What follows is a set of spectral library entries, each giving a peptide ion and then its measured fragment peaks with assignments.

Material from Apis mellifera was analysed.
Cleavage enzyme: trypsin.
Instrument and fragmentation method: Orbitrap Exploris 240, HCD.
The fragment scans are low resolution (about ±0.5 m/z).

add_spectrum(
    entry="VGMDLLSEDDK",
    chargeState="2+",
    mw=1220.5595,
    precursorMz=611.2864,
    MZ=[113.16, 120.19, 129.14, 130.11, 136.17, 141.20, 143.18, 147.19, 157.16, 158.14, 161.17, 169.15, 171.20, 173.26, 175.15, 183.22, 185.21, 187.18, 189.19, 199.19, 201.19, 211.16, 213.21, 215.19, 217.20, 219.14, 223.17, 225.26, 226.22, 227.26, 229.16, 233.19, 242.25, 243.18, 244.22, 245.19, 247.15, 261.14, 262.17, 263.23, 267.21, 272.21, 288.24, 298.24, 303.94, 304.25, 312.20, 314.20, 316.21, 323.13, 327.19, 332.17, 342.27, 356.27, 357.26, 358.20, 359.22, 360.21, 362.25, 372.23, 377.23, 378.27, 385.24, 389.25, 399.27, 403.20, 408.30, 411.30, 417.29, 427.21, 429.37, 445.32, 447.20, 470.30, 471.33, 482.38, 485.22, 488.29, 502.27, 506.30, 516.27, 530.32, 540.23, 558.26, 560.19, 575.18, 593.30, 594.30, 688.35, 706.41, 707.42, 819.46, 820.44, 934.56, 934.93, 935.58, 1065.62, 1066.60, 1122.59, 1123.52],
    rel=[0.084, 0.088, 0.344, 0.145, 0.245, 0.041, 0.045, 0.215, 0.283, 0.072, 0.097, 0.057, 0.038, 0.167, 0.128, 0.062, 0.082, 0.042, 0.123, 0.136, 0.203, 0.038, 0.054, 0.110, 0.122, 0.066, 0.040, 0.072, 0.076, 0.087, 0.145, 0.073, 0.050, 0.106, 0.113, 0.065, 0.195, 0.076, 0.432, 0.059, 0.063, 0.044, 0.039, 0.045, 0.051, 0.332, 0.061, 0.058, 0.063, 0.043, 0.041, 0.079, 0.098, 0.048, 0.073, 0.050, 0.040, 0.166, 0.072, 0.056, 0.278, 0.134, 0.082, 0.155, 0.061, 0.137, 0.037, 0.041, 0.175, 0.052, 0.045, 0.038, 0.116, 0.070, 0.088, 0.119, 0.038, 0.131, 0.066, 0.202, 0.042, 0.069, 0.039, 0.044, 0.043, 0.049, 1.000, 0.243, 0.053, 0.483, 0.194, 0.312, 0.124, 0.369, 0.049, 0.183, 0.086, 0.040, 0.405, 0.186],
    ion=["", "", "a_2", "", "", "", "", "y_1", "b_2", "", "", "", "", "", "", "", "", "", "", "", "", "", "", "", "", "", "", "", "", "", "", "", "", "", "y_2-18", "", "", "", "y_2", "", "", "", "b_3", "", "", "", "", "", "", "", "", "", "", "", "", "", "", "y_3-17", "", "", "y_3", "", "b_4-18", "", "", "b_4", "", "", "", "", "", "", "", "", "", "", "", "y_4-18 or a_5", "", "y_4", "b_5", "", "", "", "", "", "y_5", "y_5 M+1", "", "y_6", "y_6 M+1", "y_7", "y_7 M+1", "y_8", "", "", "y_9", "y_9 M+1", "y_10", "y_10 M+1"]
)
Confidence: 99%

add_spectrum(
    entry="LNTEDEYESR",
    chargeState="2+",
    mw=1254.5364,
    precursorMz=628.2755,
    MZ=[120.15, 126.16, 127.19, 129.15, 130.15, 136.17, 138.25, 141.18, 147.13, 157.16, 170.14, 171.09, 175.20, 178.13, 183.21, 184.19, 185.16, 186.23, 188.14, 198.20, 199.20, 200.18, 201.21, 203.16, 204.23, 211.16, 212.24, 213.21, 216.15, 223.24, 227.26, 228.18, 229.24, 230.15, 231.20, 232.20, 241.16, 244.19, 245.20, 249.18, 250.16, 251.13, 258.23, 259.15, 262.23, 263.25, 276.25, 277.20, 283.18, 284.12, 285.16, 294.23, 299.11, 301.11, 304.23, 311.24, 312.19, 329.20, 342.22, 345.28, 348.25, 374.23, 377.23, 387.21, 388.15, 391.23, 395.27, 405.17, 408.12, 423.28, 471.25, 552.24, 554.38, 555.33, 572.55, 603.28, 666.29, 667.22, 683.40, 684.31, 700.41, 764.35, 765.32, 787.39, 798.39, 799.31, 851.49, 852.49, 898.46, 909.41, 927.37, 928.41, 962.49, 984.51, 1022.51, 1028.59, 1029.51, 1030.59, 1142.62, 1143.59],
    rel=[0.371, 0.195, 0.225, 0.611, 0.338, 0.549, 0.171, 0.168, 0.428, 0.211, 0.149, 0.381, 0.535, 0.192, 0.678, 0.157, 0.215, 0.305, 0.286, 0.246, 0.484, 0.350, 0.238, 0.246, 0.280, 0.534, 0.210, 0.400, 0.384, 0.882, 0.157, 0.850, 0.164, 0.163, 0.968, 0.314, 0.156, 0.146, 0.294, 0.902, 0.419, 0.516, 0.178, 0.498, 0.830, 0.191, 0.315, 0.243, 0.171, 0.147, 0.207, 0.377, 0.162, 0.168, 0.199, 0.195, 0.154, 0.351, 0.206, 0.180, 0.148, 0.183, 0.154, 0.512, 0.177, 0.263, 0.154, 0.175, 0.166, 0.226, 0.253, 0.150, 0.841, 0.283, 0.146, 0.153, 0.216, 0.188, 0.725, 0.272, 0.564, 0.552, 0.306, 0.266, 1.000, 0.509, 0.351, 0.204, 0.219, 0.811, 0.591, 0.282, 0.145, 0.156, 0.318, 0.892, 0.613, 0.210, 0.242, 0.199],
    ion=["", "", "", "", "", "imm. Y", "", "", "", "y_1-18", "", "", "y_1", "", "", "", "", "", "", "", "", "", "", "", "", "b_2-17", "", "", "", "", "", "b_2", "", "", "", "", "", "y_2-18", "y_2-17", "", "", "", "", "", "y_2", "", "", "", "", "", "", "", "", "", "", "b_3-18", "", "b_3", "y_5^2", "", "", "y_3-17", "", "", "", "y_3", "", "", "", "", "", "", "y_4", "", "", "", "", "", "y_5", "", "", "", "", "", "y_6", "y_6 M+1", "", "", "", "", "y_7", "y_7 M+1", "", "", "", "y_8", "y_8 M+1", "", "y_9", "y_9 M+1"]
)
Confidence: 99%

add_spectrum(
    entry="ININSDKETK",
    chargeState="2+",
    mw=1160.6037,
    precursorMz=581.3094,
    MZ=[129.27, 130.23, 131.24, 136.22, 141.21, 147.26, 155.25, 183.20, 184.18, 200.20, 201.20, 202.18, 211.23, 212.23, 226.25, 228.23, 228.64, 229.18, 230.24, 244.24, 248.28, 249.21, 296.28, 313.31, 315.28, 317.23, 323.31, 331.26, 341.31, 342.30, 359.24, 373.24, 377.34, 393.28, 411.42, 427.27, 428.29, 429.28, 430.28, 442.27, 445.30, 455.30, 460.25, 467.84, 468.41, 472.77, 473.30, 487.24, 505.40, 506.36, 507.79, 516.34, 524.89, 525.41, 544.34, 556.34, 557.26, 558.33, 561.40, 572.82, 574.35, 575.30, 620.40, 621.32, 657.35, 658.33, 669.46, 675.36, 687.43, 688.37, 689.36, 707.48, 708.45, 784.45, 785.50, 786.51, 788.48, 801.49, 803.50, 804.49, 805.51, 812.51, 821.50, 822.47, 832.45, 914.57, 916.60, 917.60, 918.60, 934.59, 935.61, 944.54, 1014.53, 1015.57, 1031.62, 1032.61, 1048.70, 1049.64, 1059.61, 1060.60],
    rel=[0.176, 0.077, 0.020, 0.020, 0.048, 0.117, 0.034, 0.236, 0.029, 0.394, 0.043, 0.043, 0.191, 0.025, 0.018, 1.000, 0.020, 0.094, 0.053, 0.035, 0.251, 0.031, 0.040, 0.027, 0.022, 0.033, 0.021, 0.037, 0.071, 0.041, 0.078, 0.021, 0.060, 0.022, 0.061, 0.023, 0.027, 0.019, 0.032, 0.026, 0.048, 0.019, 0.058, 0.060, 0.035, 0.039, 0.021, 0.021, 0.183, 0.041, 0.019, 0.031, 0.095, 0.052, 0.018, 0.051, 0.034, 0.029, 0.028, 0.019, 0.095, 0.025, 0.074, 0.021, 0.026, 0.019, 0.025, 0.045, 0.069, 0.020, 0.032, 0.221, 0.082, 0.020, 0.019, 0.022, 0.032, 0.047, 0.067, 0.117, 0.040, 0.020, 0.524, 0.216, 0.031, 0.039, 0.036, 0.052, 0.024, 0.340, 0.170, 0.020, 0.030, 0.027, 0.081, 0.035, 0.158, 0.101, 0.111, 0.079],
    ion=["y_1-18", "", "", "", "", "y_1", "", "", "", "a_2", "", "", "b_2-17", "", "", "b_2", "", "", "", "", "y_2", "", "", "a_3", "", "", "b_3-18", "", "b_3", "", "", "", "y_3", "", "", "a_4", "", "", "", "", "", "b_4", "", "", "", "", "", "", "y_4", "y_4 M+1", "", "", "y_9^2", "b_5-17", "", "", "", "", "", "", "", "", "y_5", "y_5 M+1", "b_6", "", "", "", "", "", "", "y_6", "y_6 M+1", "", "b_7", "", "", "", "y_7-18", "y_7-17", "y_7-17 M+1", "", "y_7", "y_7 M+1", "", "b_8", "y_8-18", "y_8-17", "y_8-17 M+1", "y_8", "y_8 M+1", "", "", "", "y_9-17", "y_9-17 M+1", "y_9", "y_9 M+1", "", ""]
)
Confidence: 99%

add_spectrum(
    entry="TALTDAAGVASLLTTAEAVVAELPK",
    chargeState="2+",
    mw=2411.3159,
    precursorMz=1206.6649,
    MZ=[173.15, 215.21, 226.24, 244.22, 286.20, 288.19, 300.25, 312.27, 315.25, 330.21, 341.22, 343.26, 357.33, 359.19, 369.30, 371.25, 387.24, 398.24, 401.26, 412.31, 413.31, 414.31, 424.23, 442.22, 454.32, 456.26, 460.23, 466.33, 468.36, 470.27, 472.23, 484.35, 486.34, 498.28, 502.35, 513.33, 515.31, 537.33, 541.38, 543.36, 555.34, 556.24, 557.39, 569.37, 570.28, 571.35, 573.35, 583.35, 587.40, 599.34, 600.34, 612.37, 626.34, 627.35, 642.38, 644.40, 655.29, 656.42, 672.41, 683.41, 684.40, 686.41, 698.38, 699.40, 701.40, 755.48, 769.49, 782.45, 783.52, 785.51, 787.47, 800.45, 826.53, 840.48, 853.51, 858.49, 868.55, 872.52, 886.55, 939.57, 940.57, 955.60, 957.63, 958.59, 985.60, 1026.70, 1056.69, 1127.71, 1228.77, 1229.78, 1341.89, 1342.88, 1454.95, 1542.02, 1543.02, 1613.06, 1614.00, 1769.14, 1770.16, 1840.16],
    rel=[0.430, 0.203, 0.298, 1.000, 0.377, 0.266, 0.201, 0.304, 0.176, 0.185, 0.276, 0.197, 0.503, 0.353, 0.283, 0.398, 0.233, 0.198, 0.324, 0.198, 0.182, 0.204, 0.233, 0.405, 0.268, 0.181, 0.190, 0.249, 0.211, 0.271, 0.406, 0.445, 0.364, 0.178, 0.175, 0.387, 0.252, 0.241, 0.171, 0.301, 0.762, 0.222, 0.650, 0.237, 0.226, 0.201, 0.528, 0.174, 0.220, 0.180, 0.219, 0.205, 0.475, 0.187, 0.191, 0.313, 0.181, 0.591, 0.197, 0.532, 0.264, 0.242, 0.195, 0.192, 0.497, 0.381, 0.355, 0.376, 0.176, 0.176, 0.285, 0.347, 0.328, 0.173, 0.221, 0.280, 0.266, 0.202, 0.276, 0.182, 0.190, 0.239, 0.268, 0.179, 0.256, 0.267, 0.237, 0.384, 0.671, 0.243, 0.610, 0.252, 0.212, 0.469, 0.295, 0.838, 0.529, 0.415, 0.314, 0.174],
    ion=["b_2", "", "y_2-18", "y_2", "b_3", "", "", "", "", "", "", "", "y_3", "", "b_4-18", "", "b_4", "", "", "", "", "", "", "", "", "", "", "", "y_4-18", "", "", "b_5-18", "y_4", "", "b_5", "", "", "", "", "", "b_6-18", "b_6-18 M+1", "y_5", "", "", "", "b_6", "", "", "", "", "", "b_7-18", "b_7-18 M+1", "", "b_7", "", "y_6", "", "b_8-18", "b_8-18 M+1", "", "", "", "b_8", "y_7", "", "b_9-18", "b_9-18 M+1", "", "", "b_9", "y_8", "", "b_10-18", "", "", "", "", "", "b_11-18", "y_9", "", "b_11", "", "y_10", "", "y_11", "y_12", "y_12 M+1", "y_13", "y_13 M+1", "y_14", "y_15", "y_15 M+1", "y_16", "y_16 M+1", "y_18", "y_18 M+1", "y_19"]
)
Confidence: 99%

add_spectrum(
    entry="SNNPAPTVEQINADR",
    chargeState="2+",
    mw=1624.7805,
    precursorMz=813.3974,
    MZ=[129.14, 136.16, 138.29, 141.14, 147.17, 157.18, 167.11, 169.18, 171.24, 175.19, 181.16, 185.13, 186.14, 187.24, 195.16, 199.23, 201.19, 202.09, 204.13, 211.22, 212.19, 213.29, 221.22, 228.14, 229.18, 238.22, 239.18, 240.16, 244.21, 249.19, 254.19, 258.27, 266.18, 270.24, 276.18, 280.17, 283.19, 298.22, 299.20, 316.19, 325.26, 337.20, 342.15, 343.20, 353.15, 354.19, 361.22, 367.20, 373.24, 375.31, 380.24, 381.24, 396.23, 399.25, 408.21, 413.18, 422.25, 427.31, 439.26, 440.29, 450.23, 452.27, 458.25, 462.26, 463.28, 467.27, 468.31, 470.24, 475.26, 484.32, 555.25, 571.81, 572.35, 588.32, 609.43, 716.42, 717.34, 738.45, 784.53, 785.49, 845.48, 846.46, 924.55, 944.59, 981.56, 982.55, 1045.65, 1052.62, 1053.53, 1124.70, 1125.62, 1142.72, 1143.70, 1153.63, 1154.60, 1213.71, 1214.68, 1282.72, 1310.82, 1311.78],
    rel=[0.060, 0.091, 0.039, 0.198, 0.091, 0.049, 0.049, 0.260, 0.041, 0.202, 0.061, 0.105, 0.064, 0.054, 0.083, 0.070, 0.053, 0.344, 0.039, 0.041, 0.136, 0.043, 0.048, 0.048, 0.053, 0.040, 0.118, 0.052, 0.039, 0.094, 0.062, 0.082, 0.097, 0.055, 0.040, 0.061, 0.080, 0.223, 0.150, 0.216, 0.050, 0.051, 0.053, 0.045, 0.045, 0.066, 0.055, 0.043, 0.053, 0.045, 0.042, 0.050, 0.109, 0.042, 0.077, 0.081, 0.066, 0.058, 0.046, 0.043, 0.064, 0.051, 0.045, 0.084, 0.041, 0.118, 0.047, 0.039, 0.088, 0.042, 0.058, 0.088, 0.056, 0.074, 0.044, 0.121, 0.047, 0.042, 0.045, 0.047, 0.173, 0.066, 0.039, 0.128, 0.121, 0.051, 0.105, 0.083, 0.045, 0.054, 0.065, 1.000, 0.464, 0.071, 0.066, 0.088, 0.045, 0.056, 0.276, 0.134],
    ion=["", "", "", "", "", "y_1-18", "", "", "", "y_1", "", "b_2-17", "", "", "", "", "", "b_2", "", "", "", "", "", "", "", "", "", "", "", "", "", "", "", "", "", "", "", "b_3-18", "", "b_3", "", "", "", "", "", "", "y_3", "", "", "", "", "", "b_4-17", "", "", "b_4", "", "", "", "", "", "", "y_4-17", "", "", "b_5-17", "b_5-17 M+1", "", "y_4", "b_5", "", "y_10^2", "", "y_5", "", "y_6", "y_6 M+1", "", "", "", "y_7", "y_7 M+1", "", "y_8", "", "", "y_9", "", "", "y_10-18", "y_10-17", "y_10", "y_10 M+1", "", "", "y_11", "y_11 M+1", "", "y_12", "y_12 M+1"]
)
Confidence: 99%

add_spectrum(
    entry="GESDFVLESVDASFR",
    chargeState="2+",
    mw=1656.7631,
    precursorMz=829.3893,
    MZ=[136.28, 141.26, 159.23, 169.24, 175.27, 185.30, 187.25, 197.24, 199.29, 201.27, 203.23, 207.26, 208.21, 213.31, 217.22, 219.30, 225.28, 226.26, 227.29, 229.26, 235.23, 241.31, 243.18, 247.30, 256.24, 261.28, 262.26, 263.25, 274.22, 279.27, 289.24, 298.28, 302.26, 304.28, 305.28, 314.26, 320.29, 322.28, 332.27, 334.34, 338.29, 339.31, 340.25, 342.22, 343.20, 350.25, 362.26, 371.25, 372.28, 385.24, 389.25, 392.33, 393.34, 403.26, 409.33, 424.32, 431.30, 434.32, 443.28, 449.30, 451.38, 452.37, 453.33, 463.24, 464.29, 480.33, 481.32, 488.27, 490.31, 491.25, 500.28, 508.28, 518.29, 522.36, 523.39, 535.40, 536.37, 550.43, 551.42, 552.43, 595.39, 596.33, 635.37, 682.39, 694.46, 698.45, 781.49, 782.45, 892.51, 908.62, 910.55, 911.54, 1023.59, 1024.60, 1025.65, 1122.67, 1123.69, 1124.67, 1269.77, 1270.73],
    rel=[0.268, 0.100, 0.223, 0.086, 0.276, 0.147, 0.390, 0.076, 0.155, 0.082, 0.113, 0.321, 0.078, 0.149, 0.098, 0.157, 0.610, 0.241, 0.167, 0.084, 0.219, 0.085, 0.105, 0.145, 0.086, 0.135, 0.099, 0.130, 0.157, 0.086, 0.099, 0.080, 0.083, 0.095, 0.096, 0.103, 0.087, 0.102, 0.120, 0.076, 0.917, 0.625, 0.102, 0.079, 0.076, 0.228, 0.090, 0.156, 0.075, 0.087, 0.188, 0.143, 0.111, 0.117, 0.126, 0.111, 0.076, 0.092, 0.132, 0.096, 0.449, 0.488, 0.096, 0.076, 0.108, 0.690, 0.222, 0.083, 0.096, 0.100, 0.079, 0.116, 0.117, 0.084, 0.126, 0.086, 0.143, 0.177, 0.301, 0.076, 0.193, 0.076, 0.079, 0.106, 0.147, 0.096, 0.513, 0.249, 0.089, 0.079, 0.585, 0.302, 1.000, 0.588, 0.182, 0.364, 0.305, 0.076, 0.107, 0.083],
    ion=["", "", "a_2", "b_2-18", "y_1", "", "b_2", "", "", "", "", "", "", "", "", "", "", "", "", "", "", "", "", "", "b_3-18", "", "", "", "b_3", "", "", "", "", "y_2-18", "y_2-17", "", "", "y_2", "", "", "", "", "", "", "", "", "", "b_4-18", "", "", "b_4", "y_3-17", "", "", "y_3", "", "", "", "", "", "", "", "", "y_4-17", "", "y_4", "y_4 M+1", "", "", "", "", "a_5", "b_5-18", "", "", "", "b_5", "", "", "", "y_5", "y_5 M+1", "b_6", "", "y_6", "", "y_7", "y_7 M+1", "y_8-18", "", "y_8", "y_8 M+1", "y_9", "y_9 M+1", "", "y_10", "y_10 M+1", "", "y_11", "y_11 M+1"]
)
Confidence: 99%